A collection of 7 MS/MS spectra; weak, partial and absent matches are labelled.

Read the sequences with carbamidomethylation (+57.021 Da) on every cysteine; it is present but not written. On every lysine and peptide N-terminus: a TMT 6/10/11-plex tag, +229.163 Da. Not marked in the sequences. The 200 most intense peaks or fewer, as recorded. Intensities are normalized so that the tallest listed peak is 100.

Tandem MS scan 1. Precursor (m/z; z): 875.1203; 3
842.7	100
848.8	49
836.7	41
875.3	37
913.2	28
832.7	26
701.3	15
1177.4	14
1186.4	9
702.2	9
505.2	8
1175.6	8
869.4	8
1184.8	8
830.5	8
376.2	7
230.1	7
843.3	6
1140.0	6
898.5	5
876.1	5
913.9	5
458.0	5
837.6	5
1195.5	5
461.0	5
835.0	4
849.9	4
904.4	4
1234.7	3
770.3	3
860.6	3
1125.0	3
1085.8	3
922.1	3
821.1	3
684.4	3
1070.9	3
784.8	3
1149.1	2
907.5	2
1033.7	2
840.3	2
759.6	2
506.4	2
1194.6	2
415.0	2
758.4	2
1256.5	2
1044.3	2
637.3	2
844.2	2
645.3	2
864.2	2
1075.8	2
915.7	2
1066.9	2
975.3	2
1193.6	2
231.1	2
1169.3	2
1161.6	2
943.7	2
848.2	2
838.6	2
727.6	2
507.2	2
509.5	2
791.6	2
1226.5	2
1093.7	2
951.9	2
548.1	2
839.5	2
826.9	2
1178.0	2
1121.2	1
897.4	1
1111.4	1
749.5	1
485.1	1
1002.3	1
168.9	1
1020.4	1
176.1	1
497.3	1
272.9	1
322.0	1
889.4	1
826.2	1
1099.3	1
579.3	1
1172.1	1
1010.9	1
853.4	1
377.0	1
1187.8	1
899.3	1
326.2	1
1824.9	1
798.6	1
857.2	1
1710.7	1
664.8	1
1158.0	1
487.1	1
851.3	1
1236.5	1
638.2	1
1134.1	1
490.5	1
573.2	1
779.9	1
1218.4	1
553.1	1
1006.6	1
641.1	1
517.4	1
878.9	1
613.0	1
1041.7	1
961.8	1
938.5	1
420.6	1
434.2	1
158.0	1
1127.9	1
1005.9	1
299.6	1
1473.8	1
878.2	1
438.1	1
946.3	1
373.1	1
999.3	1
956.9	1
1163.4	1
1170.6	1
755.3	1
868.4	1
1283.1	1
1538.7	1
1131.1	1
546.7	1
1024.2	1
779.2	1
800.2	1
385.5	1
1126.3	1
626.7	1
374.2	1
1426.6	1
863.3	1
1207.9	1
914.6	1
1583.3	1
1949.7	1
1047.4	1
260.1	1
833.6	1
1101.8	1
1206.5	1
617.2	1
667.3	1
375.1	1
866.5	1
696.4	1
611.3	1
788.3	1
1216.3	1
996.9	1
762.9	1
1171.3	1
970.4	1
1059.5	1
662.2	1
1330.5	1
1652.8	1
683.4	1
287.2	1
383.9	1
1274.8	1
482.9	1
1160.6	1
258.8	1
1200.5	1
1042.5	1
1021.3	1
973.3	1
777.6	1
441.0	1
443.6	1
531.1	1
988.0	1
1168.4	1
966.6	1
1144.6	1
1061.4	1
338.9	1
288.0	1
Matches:
1) GSSPSIRPIQGSQGSSS[Phospho]PVEK 65%
2) GSSPSIRPIQGSQGSS[Phospho]SPVEK 30%
3) GSSPSIRPIQGSQGS[Phospho]SSPVEK 5%
Source protein: Ubiquitin carboxyl-terminal hydrolase BAP1 (BAP1, Q92560)
Explained peaks under the best match: 376.2 -> y1; 505.2 -> y2; 701.3 -> y4; 461.0 -> b3; 758.4 -> b6; 458.0 -> b7 2+; 835.0 -> b15 2+; 684.4 -> y4-NH3; 770.3 -> y5-H3PO4; 1234.7 -> b10-H2O; 913.2 -> b17-H3PO4 2+; 842.7 -> precursor-H3PO4 3+; 702.2 -> y4 isotope

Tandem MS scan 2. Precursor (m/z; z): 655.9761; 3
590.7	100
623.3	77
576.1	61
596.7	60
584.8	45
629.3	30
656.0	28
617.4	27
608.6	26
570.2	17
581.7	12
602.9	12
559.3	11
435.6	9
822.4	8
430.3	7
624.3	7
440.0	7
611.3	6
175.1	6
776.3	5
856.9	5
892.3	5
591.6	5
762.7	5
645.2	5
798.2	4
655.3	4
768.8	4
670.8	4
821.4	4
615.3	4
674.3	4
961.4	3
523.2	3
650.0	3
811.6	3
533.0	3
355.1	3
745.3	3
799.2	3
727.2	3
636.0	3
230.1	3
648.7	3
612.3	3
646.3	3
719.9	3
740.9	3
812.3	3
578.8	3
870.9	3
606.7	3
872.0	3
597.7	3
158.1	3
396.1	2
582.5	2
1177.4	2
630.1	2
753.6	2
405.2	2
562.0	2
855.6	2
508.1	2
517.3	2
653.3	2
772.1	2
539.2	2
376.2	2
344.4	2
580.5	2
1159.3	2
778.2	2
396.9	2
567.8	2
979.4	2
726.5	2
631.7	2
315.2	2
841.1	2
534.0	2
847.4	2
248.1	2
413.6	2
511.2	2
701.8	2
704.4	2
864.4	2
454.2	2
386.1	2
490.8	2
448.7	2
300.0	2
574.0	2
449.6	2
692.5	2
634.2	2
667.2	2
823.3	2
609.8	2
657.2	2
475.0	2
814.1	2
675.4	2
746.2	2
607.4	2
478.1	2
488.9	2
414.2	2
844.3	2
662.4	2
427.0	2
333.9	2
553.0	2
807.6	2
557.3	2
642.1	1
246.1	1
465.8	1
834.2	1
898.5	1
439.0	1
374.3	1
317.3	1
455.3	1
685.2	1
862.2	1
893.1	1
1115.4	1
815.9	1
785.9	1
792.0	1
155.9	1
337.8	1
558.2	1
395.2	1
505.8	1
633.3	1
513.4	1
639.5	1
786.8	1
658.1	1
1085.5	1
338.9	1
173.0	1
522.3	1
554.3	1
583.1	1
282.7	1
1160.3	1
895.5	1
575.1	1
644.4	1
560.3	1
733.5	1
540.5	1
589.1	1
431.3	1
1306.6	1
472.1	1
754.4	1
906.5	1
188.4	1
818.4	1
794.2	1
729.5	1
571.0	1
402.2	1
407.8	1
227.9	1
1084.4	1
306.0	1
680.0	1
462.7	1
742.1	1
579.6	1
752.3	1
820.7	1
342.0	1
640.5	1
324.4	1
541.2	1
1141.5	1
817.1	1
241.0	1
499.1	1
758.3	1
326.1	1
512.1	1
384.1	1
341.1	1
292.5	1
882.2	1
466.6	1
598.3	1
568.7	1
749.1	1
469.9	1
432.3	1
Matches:
1) RSRPT[Phospho]S[Phospho]FADELAAR 80%
2) RS[Phospho]RPTS[Phospho]FADELAAR 15%
Explained peaks under the best match: 175.1 -> y1; 430.3 -> y4; 559.3 -> y5; 674.3 -> y6; 745.3 -> y7; 892.3 -> y8; 629.3 -> b3; 726.5 -> b4; 768.8 -> b10 2+; 158.1 -> y1-NH3; 961.4 -> y9-H3PO4; 405.2 -> b5-H3PO4 2+; 719.9 -> b10-H3PO4 2+; 776.3 -> b11-H3PO4 2+; 623.3 -> precursor-H3PO4 3+; 431.3 -> y4 isotope; 560.3 -> y5 isotope; 675.4 -> y6 isotope; 746.2 -> y7 isotope; 893.1 -> y8 isotope

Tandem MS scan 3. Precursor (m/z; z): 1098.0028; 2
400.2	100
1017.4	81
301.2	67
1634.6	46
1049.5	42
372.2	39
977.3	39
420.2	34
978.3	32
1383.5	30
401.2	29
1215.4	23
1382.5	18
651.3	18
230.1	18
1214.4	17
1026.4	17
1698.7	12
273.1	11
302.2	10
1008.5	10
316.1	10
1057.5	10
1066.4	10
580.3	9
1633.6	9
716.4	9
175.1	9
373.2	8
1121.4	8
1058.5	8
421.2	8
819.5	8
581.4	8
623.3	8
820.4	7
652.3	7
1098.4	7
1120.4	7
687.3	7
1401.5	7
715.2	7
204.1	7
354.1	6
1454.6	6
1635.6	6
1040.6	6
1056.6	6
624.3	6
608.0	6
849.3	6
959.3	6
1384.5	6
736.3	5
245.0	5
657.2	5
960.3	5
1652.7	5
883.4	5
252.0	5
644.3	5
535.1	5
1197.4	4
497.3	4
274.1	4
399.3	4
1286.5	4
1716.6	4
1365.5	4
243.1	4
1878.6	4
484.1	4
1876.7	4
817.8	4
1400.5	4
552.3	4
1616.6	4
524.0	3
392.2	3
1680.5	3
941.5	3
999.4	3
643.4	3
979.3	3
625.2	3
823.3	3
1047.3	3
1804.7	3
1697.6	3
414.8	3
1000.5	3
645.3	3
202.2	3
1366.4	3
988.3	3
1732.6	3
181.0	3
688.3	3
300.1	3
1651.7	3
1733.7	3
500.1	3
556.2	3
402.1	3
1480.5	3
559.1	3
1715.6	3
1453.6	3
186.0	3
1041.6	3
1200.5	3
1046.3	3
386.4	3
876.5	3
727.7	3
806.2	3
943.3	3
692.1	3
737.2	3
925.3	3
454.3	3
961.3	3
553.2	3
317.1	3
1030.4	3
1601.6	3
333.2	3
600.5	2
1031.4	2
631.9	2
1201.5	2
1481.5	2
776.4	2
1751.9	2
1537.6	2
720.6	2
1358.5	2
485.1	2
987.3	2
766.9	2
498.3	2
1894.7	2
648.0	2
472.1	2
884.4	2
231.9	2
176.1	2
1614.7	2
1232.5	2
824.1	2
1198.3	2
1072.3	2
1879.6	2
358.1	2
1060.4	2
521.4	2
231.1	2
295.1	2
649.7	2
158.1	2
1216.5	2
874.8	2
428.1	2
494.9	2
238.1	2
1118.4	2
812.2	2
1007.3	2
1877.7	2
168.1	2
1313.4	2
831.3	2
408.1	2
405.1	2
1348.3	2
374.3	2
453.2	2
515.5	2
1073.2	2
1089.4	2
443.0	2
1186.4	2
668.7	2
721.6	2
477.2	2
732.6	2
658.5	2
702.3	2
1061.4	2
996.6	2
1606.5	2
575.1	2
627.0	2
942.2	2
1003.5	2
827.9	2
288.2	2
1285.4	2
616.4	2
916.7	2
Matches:
1) AVPM[Oxidation]APAPAS[Phospho]PGSSNDSSAR 98%
PTMs: oxidation on M4 and phosphorylation on S10 | Chemical formula: C84[13C]4H145N25[15N]O35PS | Theoretical neutral mass: 2193.9929 Da | Matched intensity: 39% | Bond coverage: 15 of 19 | Source protein: Microtubule-associated protein 1S (MAP1S, Q66K74) | Residues whose order the peaks leave open: A9-S10, P11-G12, S14-N15, S18-A19
Explained peaks: 175.1 -> y1; 333.2 -> y3; 420.2 -> y4; 535.1 -> y5; 736.3 -> y7; 823.3 -> y8; 977.3 -> y10; 1215.4 -> y12; 1383.5 -> y14; 1480.5 -> y15; 1698.7 -> y17; 1894.7 -> y19; 301.2 -> b1; 400.2 -> b2; 497.3 -> b3; 644.3 -> b4; 883.4 -> b7; 158.1 -> y1-NH3; 316.1 -> y3-NH3; 1046.3 -> y11-H3PO4; 1197.4 -> y12-H2O; 1214.4 -> y13-H3PO4; 1365.5 -> y14-H2O; 1382.5 -> y15-H3PO4; 1453.6 -> y16-H3PO4; 1697.6 -> y18-H3PO4; 1200.5 -> b10-H2O; 273.1 -> a1; 372.2 -> a2; 401.2 -> b2 isotope; 421.2 -> y4 isotope; 737.2 -> y7 isotope; 824.1 -> y8 isotope; 884.4 -> b7 isotope; 1201.5 -> b10-H2O isotope; 1216.5 -> y12 isotope; 1366.4 -> y14-H2O isotope; 1384.5 -> y14 isotope; 1481.5 -> y15 isotope

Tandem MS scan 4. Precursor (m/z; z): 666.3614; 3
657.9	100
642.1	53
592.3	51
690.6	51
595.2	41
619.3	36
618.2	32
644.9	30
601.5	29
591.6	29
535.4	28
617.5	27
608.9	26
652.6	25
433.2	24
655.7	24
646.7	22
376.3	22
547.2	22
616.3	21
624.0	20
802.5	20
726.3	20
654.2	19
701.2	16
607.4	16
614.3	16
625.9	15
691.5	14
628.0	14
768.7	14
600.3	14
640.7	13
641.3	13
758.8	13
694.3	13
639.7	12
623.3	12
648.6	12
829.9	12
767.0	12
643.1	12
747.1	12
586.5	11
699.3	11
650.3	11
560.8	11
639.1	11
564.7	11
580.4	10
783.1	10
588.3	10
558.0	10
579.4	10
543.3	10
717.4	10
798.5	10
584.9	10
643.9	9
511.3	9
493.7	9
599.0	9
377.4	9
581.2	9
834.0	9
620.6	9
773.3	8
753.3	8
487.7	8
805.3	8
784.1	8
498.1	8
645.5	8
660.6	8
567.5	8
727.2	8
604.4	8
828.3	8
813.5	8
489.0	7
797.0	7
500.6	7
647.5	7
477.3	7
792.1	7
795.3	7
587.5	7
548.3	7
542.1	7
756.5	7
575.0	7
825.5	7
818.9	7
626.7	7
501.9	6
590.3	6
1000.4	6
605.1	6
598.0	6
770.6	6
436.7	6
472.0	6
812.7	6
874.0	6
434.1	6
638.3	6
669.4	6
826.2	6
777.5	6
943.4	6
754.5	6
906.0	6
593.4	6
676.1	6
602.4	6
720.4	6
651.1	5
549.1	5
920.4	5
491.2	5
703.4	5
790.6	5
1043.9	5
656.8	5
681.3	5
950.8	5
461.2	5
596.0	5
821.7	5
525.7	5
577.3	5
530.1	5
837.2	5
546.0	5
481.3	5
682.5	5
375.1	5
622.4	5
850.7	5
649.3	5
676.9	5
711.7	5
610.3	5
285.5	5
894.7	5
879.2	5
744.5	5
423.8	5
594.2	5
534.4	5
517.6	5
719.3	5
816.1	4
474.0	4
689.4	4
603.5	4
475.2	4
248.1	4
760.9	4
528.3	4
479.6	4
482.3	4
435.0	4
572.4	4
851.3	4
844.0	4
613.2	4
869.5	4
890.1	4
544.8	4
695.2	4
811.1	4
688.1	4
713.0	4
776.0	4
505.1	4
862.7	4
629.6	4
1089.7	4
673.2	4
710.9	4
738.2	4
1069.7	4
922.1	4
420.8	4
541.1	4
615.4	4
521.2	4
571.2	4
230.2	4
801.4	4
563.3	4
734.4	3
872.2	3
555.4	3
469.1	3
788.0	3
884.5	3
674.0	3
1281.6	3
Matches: not identified

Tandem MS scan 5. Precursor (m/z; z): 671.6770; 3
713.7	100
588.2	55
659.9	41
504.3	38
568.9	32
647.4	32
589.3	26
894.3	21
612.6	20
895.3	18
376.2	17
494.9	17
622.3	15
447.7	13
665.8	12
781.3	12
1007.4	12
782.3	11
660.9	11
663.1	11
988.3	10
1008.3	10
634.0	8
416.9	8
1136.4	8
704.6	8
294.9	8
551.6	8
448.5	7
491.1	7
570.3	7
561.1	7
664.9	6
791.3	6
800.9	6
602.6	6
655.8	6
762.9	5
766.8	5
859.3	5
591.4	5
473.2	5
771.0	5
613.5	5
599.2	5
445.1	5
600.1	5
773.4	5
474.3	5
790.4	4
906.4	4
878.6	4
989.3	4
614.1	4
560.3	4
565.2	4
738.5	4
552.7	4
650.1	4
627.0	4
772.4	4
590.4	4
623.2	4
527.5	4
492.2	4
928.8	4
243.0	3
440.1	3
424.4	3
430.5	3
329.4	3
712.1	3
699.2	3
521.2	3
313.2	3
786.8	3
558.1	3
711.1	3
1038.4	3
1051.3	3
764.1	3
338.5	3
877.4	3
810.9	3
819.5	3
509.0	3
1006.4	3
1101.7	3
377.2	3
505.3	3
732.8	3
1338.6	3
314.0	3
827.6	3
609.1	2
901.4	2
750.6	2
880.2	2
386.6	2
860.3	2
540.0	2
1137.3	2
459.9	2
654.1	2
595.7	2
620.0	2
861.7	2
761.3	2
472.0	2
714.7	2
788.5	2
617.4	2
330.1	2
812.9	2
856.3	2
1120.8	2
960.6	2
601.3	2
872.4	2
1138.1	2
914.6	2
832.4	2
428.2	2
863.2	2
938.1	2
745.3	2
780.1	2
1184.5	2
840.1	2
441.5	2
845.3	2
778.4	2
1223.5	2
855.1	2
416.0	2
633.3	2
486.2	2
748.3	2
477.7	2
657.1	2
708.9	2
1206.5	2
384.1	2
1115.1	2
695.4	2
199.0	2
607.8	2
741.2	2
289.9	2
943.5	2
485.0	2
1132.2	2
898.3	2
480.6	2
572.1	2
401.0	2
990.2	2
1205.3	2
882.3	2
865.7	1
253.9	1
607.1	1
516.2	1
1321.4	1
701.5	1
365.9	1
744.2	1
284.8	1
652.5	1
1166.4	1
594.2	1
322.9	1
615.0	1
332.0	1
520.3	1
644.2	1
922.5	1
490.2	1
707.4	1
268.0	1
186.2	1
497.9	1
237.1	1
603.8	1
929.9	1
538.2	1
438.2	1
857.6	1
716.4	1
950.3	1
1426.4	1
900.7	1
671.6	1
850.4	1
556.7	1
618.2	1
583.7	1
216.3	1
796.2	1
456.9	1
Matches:
1) SS[Phospho]PSLLIESDSPDK 75%
2) S[Phospho]SPSLLIESDSPDK 15%
3) SSPS[Phospho]LLIESDSPDK 5%
Source protein: FYVE, RhoGEF and PH domain-containing protein 5 (FGD5, Q6ZNL6)
Explained peaks under the best match: 376.2 -> y1; 588.2 -> y3; 790.4 -> y5; 877.4 -> y6; 1006.4 -> y7; 781.3 -> b5; 894.3 -> b6; 447.7 -> b6 2+; 1007.4 -> b7; 504.3 -> b7 2+; 1136.4 -> b8; 568.9 -> b8 2+; 612.6 -> b9 2+; 1338.6 -> b10; 713.7 -> b11 2+; 473.2 -> y2-H2O; 665.8 -> precursor-H2O 3+; 377.2 -> y1 isotope; 589.3 -> y3 isotope; 1008.3 -> b7 isotope; 1137.3 -> b8 isotope

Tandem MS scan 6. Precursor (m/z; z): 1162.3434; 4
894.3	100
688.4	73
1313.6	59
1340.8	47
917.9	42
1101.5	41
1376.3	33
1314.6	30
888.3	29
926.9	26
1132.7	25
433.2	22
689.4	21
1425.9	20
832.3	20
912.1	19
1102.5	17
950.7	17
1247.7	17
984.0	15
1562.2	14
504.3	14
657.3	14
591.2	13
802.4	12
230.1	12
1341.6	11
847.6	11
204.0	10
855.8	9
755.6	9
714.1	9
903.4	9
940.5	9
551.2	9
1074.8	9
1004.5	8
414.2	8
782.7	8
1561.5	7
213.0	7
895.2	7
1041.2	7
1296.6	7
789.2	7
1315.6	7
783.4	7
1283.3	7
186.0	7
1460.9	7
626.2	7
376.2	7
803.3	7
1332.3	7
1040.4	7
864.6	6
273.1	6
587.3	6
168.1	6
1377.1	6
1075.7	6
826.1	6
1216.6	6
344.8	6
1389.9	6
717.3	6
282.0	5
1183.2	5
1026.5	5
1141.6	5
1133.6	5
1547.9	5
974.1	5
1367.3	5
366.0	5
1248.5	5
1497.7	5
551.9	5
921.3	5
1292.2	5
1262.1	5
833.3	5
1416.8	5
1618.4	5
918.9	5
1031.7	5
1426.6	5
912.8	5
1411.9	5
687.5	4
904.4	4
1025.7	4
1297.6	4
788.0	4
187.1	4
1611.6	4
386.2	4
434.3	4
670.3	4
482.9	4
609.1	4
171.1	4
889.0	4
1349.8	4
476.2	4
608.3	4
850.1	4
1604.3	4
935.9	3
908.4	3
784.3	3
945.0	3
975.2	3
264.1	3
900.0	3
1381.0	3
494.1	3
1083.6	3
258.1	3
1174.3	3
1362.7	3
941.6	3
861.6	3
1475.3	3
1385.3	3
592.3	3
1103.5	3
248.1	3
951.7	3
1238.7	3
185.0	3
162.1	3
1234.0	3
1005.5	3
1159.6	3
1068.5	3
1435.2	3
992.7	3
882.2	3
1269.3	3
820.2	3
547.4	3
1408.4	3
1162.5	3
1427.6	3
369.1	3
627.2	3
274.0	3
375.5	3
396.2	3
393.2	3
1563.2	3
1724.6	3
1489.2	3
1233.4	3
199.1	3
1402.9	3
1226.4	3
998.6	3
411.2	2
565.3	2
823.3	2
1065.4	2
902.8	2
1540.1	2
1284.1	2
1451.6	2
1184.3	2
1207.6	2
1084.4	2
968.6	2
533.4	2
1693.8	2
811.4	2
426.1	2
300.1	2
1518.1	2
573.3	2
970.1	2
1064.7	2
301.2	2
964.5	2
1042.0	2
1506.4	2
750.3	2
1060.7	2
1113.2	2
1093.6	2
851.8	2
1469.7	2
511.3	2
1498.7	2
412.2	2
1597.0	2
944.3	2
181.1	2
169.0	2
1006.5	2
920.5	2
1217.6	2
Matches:
1) KYTLENKEEGSLS[Phospho]DTEADAVSGQLPDPTTNPSAGK 55%
2) KYTLENKEEGS[Phospho]LSDTEADAVSGQLPDPTTNPSAGK 35%
3) KYTLENKEEGSLSDT[Phospho]EADAVSGQLPDPTTNPSAGK 5%
Source protein: Leucine-rich repeat-containing protein 47 (LRRC47, Q8N1G4)
Explained peaks under the best match: 376.2 -> y1; 433.2 -> y2; 504.3 -> y3; 591.2 -> y4; 688.4 -> y5; 802.4 -> y6; 903.4 -> y7; 1004.5 -> y8; 1101.5 -> y9; 551.2 -> y9 2+; 1216.6 -> y10; 1313.6 -> y11; 657.3 -> y11 2+; 1426.6 -> y12; 714.1 -> y12 2+; 587.3 -> b1; 750.3 -> b2; 964.5 -> b4; 1093.6 -> b5; 1207.6 -> b6; 847.6 -> b8 2+; 912.1 -> b9 2+; 940.5 -> b10 2+; 950.7 -> b19 3+; 1132.7 -> b14-H3PO4 2+; 1247.7 -> b16-H3PO4 2+; 855.8 -> b17-H3PO4 3+; 894.3 -> b18-H3PO4 3+; 1376.3 -> b19-H3PO4 2+; 917.9 -> b19-H3PO4 3+; 1425.9 -> b20-H3PO4 2+; 1497.7 -> b22-H3PO4 2+; 1562.2 -> b23-H3PO4 2+; 926.9 -> b18 3+ or y17-NH3 2+; 984.0 -> b11 2+ or y18-NH3 2+; 1340.8 -> y24 2+ or b18-H3PO4 2+; 434.3 -> y2 isotope; 592.3 -> y4 isotope; 689.4 -> y5 isotope; 803.3 -> y6 isotope; 904.4 -> y7 isotope; 1005.5 -> y8 isotope; 1102.5 -> y9 isotope; 1217.6 -> y10 isotope; 1314.6 -> y11 isotope; 1427.6 -> y12 isotope

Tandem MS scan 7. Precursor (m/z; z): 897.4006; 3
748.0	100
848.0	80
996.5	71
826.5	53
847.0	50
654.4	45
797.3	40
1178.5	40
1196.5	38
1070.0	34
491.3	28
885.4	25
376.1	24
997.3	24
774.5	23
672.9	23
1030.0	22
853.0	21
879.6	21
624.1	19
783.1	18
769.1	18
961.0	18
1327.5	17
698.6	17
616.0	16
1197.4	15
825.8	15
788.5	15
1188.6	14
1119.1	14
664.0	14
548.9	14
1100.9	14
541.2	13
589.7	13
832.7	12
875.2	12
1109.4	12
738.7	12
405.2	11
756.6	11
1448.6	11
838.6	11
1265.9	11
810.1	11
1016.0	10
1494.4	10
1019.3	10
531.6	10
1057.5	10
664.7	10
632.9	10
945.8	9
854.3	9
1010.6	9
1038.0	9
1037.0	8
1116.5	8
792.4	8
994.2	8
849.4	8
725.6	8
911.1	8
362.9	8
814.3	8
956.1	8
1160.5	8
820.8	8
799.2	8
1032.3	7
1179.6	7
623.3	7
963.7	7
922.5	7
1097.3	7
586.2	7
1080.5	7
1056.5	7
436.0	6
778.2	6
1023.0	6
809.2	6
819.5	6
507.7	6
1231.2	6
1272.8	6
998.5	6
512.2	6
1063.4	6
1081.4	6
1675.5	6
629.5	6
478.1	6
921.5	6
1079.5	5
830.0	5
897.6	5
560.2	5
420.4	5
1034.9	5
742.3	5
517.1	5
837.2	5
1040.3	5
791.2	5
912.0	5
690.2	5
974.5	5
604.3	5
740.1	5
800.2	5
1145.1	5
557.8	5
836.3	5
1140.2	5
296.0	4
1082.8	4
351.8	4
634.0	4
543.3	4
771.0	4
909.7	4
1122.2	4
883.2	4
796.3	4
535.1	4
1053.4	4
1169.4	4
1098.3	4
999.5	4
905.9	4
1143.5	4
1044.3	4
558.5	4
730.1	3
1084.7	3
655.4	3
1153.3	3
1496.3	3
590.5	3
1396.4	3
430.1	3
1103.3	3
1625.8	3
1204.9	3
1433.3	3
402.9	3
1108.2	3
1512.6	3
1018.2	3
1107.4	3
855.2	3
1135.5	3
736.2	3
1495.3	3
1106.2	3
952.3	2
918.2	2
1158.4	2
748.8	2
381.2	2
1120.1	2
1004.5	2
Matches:
1) LSSSS[Phospho]PGATVS[Phospho]PSSSDAEYDK 45%
2) LSS[Phospho]SSPGATVS[Phospho]PSSSDAEYDK 20%
3) LS[Phospho]SSSPGATVS[Phospho]PSSSDAEYDK 15%
4) LSSS[Phospho]SPGATVS[Phospho]PSSSDAEYDK 10%
Source protein: Nuclear receptor coactivator 7 (NCOA7, Q8NI08)
Explained peaks under the best match: 376.1 -> y1; 491.3 -> y2; 654.4 -> y3; 783.1 -> y4; 854.3 -> y5; 1056.5 -> y7; 1143.5 -> y8; 1327.5 -> y10; 664.0 -> y10 2+; 1494.4 -> y11; 748.0 -> y11 2+; 797.3 -> y12 2+; 848.0 -> y13 2+; 430.1 -> b2; 517.1 -> b3; 604.3 -> b4; 996.5 -> b8; 1097.3 -> b9; 1196.5 -> b10; 774.5 -> b13 2+; 1019.3 -> b18 2+; 1100.9 -> b19 2+; 738.7 -> y11-H2O 2+; 1178.5 -> b10-H2O; 589.7 -> b10-H2O 2+; 725.6 -> b13-H3PO4 2+; 769.1 -> b14-H3PO4 2+; 655.4 -> y3 isotope; 855.2 -> y5 isotope; 997.3 -> b8 isotope; 1098.3 -> b9 isotope; 1179.6 -> b10-H2O isotope; 1197.4 -> b10 isotope; 1495.3 -> y11 isotope

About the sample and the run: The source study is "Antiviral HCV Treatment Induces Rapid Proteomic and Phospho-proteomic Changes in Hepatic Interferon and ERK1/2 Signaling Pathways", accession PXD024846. Species sampled: Homo sapiens. MS instrument: Orbitrap Fusion. Low-resolution MS/MS; allow 0.5 m/z on fragment masses.